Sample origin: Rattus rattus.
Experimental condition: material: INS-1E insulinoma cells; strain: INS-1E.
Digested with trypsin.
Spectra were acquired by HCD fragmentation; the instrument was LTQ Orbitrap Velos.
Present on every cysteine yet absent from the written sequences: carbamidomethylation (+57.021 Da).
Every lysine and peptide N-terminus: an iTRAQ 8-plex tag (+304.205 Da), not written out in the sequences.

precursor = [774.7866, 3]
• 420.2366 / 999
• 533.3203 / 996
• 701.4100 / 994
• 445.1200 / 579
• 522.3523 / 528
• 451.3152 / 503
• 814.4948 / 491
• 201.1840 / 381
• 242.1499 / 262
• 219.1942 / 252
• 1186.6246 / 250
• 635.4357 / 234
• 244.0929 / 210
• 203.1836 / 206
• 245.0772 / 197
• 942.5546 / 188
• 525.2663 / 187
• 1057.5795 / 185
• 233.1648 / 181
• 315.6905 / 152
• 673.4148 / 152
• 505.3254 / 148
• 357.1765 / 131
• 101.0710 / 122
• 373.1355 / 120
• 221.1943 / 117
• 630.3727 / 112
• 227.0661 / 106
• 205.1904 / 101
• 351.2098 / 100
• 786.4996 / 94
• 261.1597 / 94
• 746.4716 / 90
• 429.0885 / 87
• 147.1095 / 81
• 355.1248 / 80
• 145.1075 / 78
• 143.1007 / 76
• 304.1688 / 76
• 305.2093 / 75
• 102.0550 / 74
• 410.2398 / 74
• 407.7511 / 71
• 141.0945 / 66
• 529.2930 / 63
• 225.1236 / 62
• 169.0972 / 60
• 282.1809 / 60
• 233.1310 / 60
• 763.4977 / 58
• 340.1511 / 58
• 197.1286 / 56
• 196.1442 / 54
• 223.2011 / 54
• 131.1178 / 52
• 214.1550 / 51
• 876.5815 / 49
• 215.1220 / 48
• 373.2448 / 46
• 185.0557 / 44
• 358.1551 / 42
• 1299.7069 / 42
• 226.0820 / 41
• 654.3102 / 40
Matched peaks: 420.24 is b1, 533.32 is b2, 701.41 is b4, 522.35 is y2, 451.32 is y1, 814.49 is b5, 242.15 is internal LQ, 1186.62 is b8, 635.44 is y3, 244.09 is internal QD, 245.08 is internal DE, 942.55 is b6, 525.27 is internal PALQD, 1057.58 is b7, 233.16 is internal LF-CO, 673.41 is a4, 505.33 is a2, 357.18 is internal LQD, 101.07 is Imm-Q, 373.14 is internal QDE, 630.37 is b3, 227.07 is internal DE-H2O, 786.50 is a5, 261.16 is internal LF, 746.47 is y4-NH3, 355.12 is internal QDE-H2O, 305.21 is tag ion, 102.06 is Imm-E, 410.24 is internal PALQ, 169.10 is internal PA, 282.18 is internal LPA, 763.50 is y4, 340.15 is internal DEL-H2O, 214.16 is internal LQ-CO, 876.58 is y5, 358.16 is internal DEL, 1299.71 is b9, 654.31 is internal PALQDE
What it could be:
#1 DLPALQDELFLQLAK (0.99)
Precursor mass error: -3.3 ppm; Explained intensity: 74%; Bonds covered: 14 of 14; Precursor neutral mass: 2321.338 Da; Order taken from the database: none